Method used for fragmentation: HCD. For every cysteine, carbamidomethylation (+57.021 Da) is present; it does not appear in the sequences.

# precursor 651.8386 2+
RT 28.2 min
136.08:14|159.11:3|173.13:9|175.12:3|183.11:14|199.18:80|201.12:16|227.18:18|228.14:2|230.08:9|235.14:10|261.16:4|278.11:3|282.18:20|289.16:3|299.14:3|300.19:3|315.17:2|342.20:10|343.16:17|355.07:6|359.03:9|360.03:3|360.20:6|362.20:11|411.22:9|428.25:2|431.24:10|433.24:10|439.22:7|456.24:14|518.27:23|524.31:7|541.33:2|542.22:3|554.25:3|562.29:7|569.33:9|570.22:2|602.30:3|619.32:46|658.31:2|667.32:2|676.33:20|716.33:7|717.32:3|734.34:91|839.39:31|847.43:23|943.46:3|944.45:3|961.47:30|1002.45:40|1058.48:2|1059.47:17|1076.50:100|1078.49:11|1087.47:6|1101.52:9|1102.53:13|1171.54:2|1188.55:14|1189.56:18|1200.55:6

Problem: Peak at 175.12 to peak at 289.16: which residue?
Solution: Between the peaks lies a gap of 114.04, matching asparagine (N), for which the residue mass is 114.04.

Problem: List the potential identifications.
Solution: LIDNLDTSAANR [very strong, 99%]

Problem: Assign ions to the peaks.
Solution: 175.12 y1, 289.16 y2, 360.20 y3, 431.24 y4, 518.27 y5, 619.32 y6, 734.34 y7, 847.43 y8, 961.47 y9, 1076.50 y10, 227.18 b2, 342.20 b3, 456.24 b4, 569.33 b5, 716.33 y7-H2O, 717.32 y7-NH3, 1058.48 y10-H2O, 1059.47 y10-NH3, 439.22 b4-NH3, 199.18 a2, 428.25 a4, 541.33 a5, 230.08 int. DN, 343.16 int. IDN

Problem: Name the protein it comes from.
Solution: Glycosaminoglycan xylosylkinase (FAM20B, O75063), residues 24 to 35.